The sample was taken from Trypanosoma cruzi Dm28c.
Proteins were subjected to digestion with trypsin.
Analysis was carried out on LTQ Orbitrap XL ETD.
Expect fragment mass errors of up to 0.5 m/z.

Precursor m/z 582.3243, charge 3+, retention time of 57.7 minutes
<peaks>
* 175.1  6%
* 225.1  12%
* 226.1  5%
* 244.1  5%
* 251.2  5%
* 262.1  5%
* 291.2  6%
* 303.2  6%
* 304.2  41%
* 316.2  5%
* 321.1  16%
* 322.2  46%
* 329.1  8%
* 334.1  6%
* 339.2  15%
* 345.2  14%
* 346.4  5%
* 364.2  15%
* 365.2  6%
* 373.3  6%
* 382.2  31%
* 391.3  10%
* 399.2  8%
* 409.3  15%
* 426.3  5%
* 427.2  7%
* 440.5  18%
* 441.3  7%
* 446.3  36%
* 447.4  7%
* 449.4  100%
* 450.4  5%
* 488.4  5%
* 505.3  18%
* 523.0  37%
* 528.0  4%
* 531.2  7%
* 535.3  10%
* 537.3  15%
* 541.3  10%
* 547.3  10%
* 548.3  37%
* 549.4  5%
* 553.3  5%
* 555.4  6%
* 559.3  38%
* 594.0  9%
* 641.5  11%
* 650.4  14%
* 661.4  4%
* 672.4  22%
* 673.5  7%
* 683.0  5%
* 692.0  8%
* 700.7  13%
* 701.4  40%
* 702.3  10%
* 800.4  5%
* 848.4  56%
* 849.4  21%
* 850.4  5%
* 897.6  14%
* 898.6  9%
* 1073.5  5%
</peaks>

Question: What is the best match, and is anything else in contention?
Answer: KEQESVFPQLLTGLR
Match confidence: 99%

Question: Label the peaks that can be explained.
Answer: y1 (175.1); y3 (345.2); y8-H2O 2+ (440.5); y4 (446.3); y4 iso1 (447.4); y8 2+ (449.4); y9 2+ (523.0); b9 2+ (537.3); y5-H2O (541.3); y5 (559.3); b10 2+ (594.0); b11-H2O 2+ (641.5); b11 2+ (650.4); y6 (672.4); y6 iso1 (673.5); b12-H2O 2+ (692.0); b12 2+ (700.7); b6 (701.4); b6 iso1 (702.3); b7 (848.4); b7 iso1 (849.4); y8 (897.6); y8 iso1 (898.6); b9 (1073.5)

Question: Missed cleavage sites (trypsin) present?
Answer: Yes, 1; the enzyme did not cut after K1.

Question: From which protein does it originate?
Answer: Uncharacterized protein (TCDM_09798, V5BDQ3), residues 696 to 710.

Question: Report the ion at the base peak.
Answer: m/z 449.4 represents y8 2+, namely the last 8 residues (PQLLTGLR), charge 2+.